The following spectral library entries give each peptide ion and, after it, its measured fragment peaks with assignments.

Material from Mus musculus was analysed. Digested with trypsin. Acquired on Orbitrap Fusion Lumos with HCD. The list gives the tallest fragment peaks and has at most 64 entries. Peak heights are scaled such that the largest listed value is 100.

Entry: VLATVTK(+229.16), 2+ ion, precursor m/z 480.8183
145.097	3	AT-CO internal
155.082	2	AT-H2O internal
155.118	1	?
157.134	2	LA-CO internal
173.092	5	AT internal
173.129	8	TV-CO internal
173.150	1	?
178.205	1	?
183.113	3	TV-H2O internal
185.129	3	LA internal
185.165	50	a2
201.124	4	TV internal
213.160	37	b2
226.155	2	?
229.167	1	?
230.170	18	cleaved tag
239.212	1	?
254.150	6	?
268.166	7	LAT-H2O internal
284.197	6	b3
286.177	3	LAT internal
308.697	2	?
330.219	2	y4-H2O^2
339.239	2	?
345.198	2	?
365.737	2	y5-H2O^2
367.234	7	b4-H2O
376.276	32	y1
385.245	2	b4
433.298	5	?
459.313	2	y2-H2O
476.321	1	?
477.324	100	y2
487.308	2	?
529.319	2	?
548.325	1	?
558.382	2	y3-H2O
576.392	36	y3
586.340	1	?
604.351	1	?
617.419	2	?
633.414	2	?
659.429	2	y4-H2O
677.440	34	y4
687.424	3	?
704.451	2	?
730.466	10	y5-H2O
732.445	1	?
748.477	44	y5
803.481	3	?
804.480	4	?
806.489	5	?
861.561	2	y6
Confidence: 99%

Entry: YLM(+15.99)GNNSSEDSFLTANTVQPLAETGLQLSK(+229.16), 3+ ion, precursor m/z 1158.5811
120.081	23	Imm-F
136.075	13	Imm-Y
173.092	7	TA internal
178.202	36	?
183.149	20	PL-CO internal
197.128	7	?
198.087	12	NT-H2O internal
205.064	6	M(+15.99)G internal
211.144	21	PL internal
216.098	13	NT internal
230.170	34	cleaved tag
249.160	12	a2
269.124	9	TAN-H2O internal
277.154	10	b2
282.181	20	PLA internal
287.135	9	TAN internal
294.181	10	?
297.156	6	?
322.176	8	?
339.203	8	QPL internal
370.172	10	?
376.276	47	y1
393.213	7	?
411.224	16	PLAE internal
424.190	12	b3
430.250	9	?
433.150	6	M(+15.99)GNN internal
463.308	89	y2
469.241	6	?
543.334	8	?
576.392	68	y3
654.383	7	?
657.377	13	?
686.440	6	y4-H2O
687.425	14	y4-NH3
704.451	65	y4
709.297	8	b6
747.415	36	?
748.434	9	y12-H2O^2
748.940	15	y12-H2O^2 isotope
770.462	9	?
779.305	7	b7-NH3
810.437	7	?
817.534	22	y5
874.556	64	y6
883.545	9	?
975.604	51	y7
1012.588	11	?
1086.636	9	y8-H2O
1104.646	38	y8
1175.683	37	y9
1196.453	8	b11-H2O
1197.452	11	b11-H2O isotope
1214.464	6	b11
1288.769	9	y10
1305.625	16	?
1344.518	6	?
1367.809	9	y11-H2O
1368.808	11	y11-H2O isotope
1385.821	100	y11
1495.870	7	y12-H2O
1496.858	19	y12-NH3
1513.880	13	y12
1514.881	14	y12 isotope
Confidence: 99%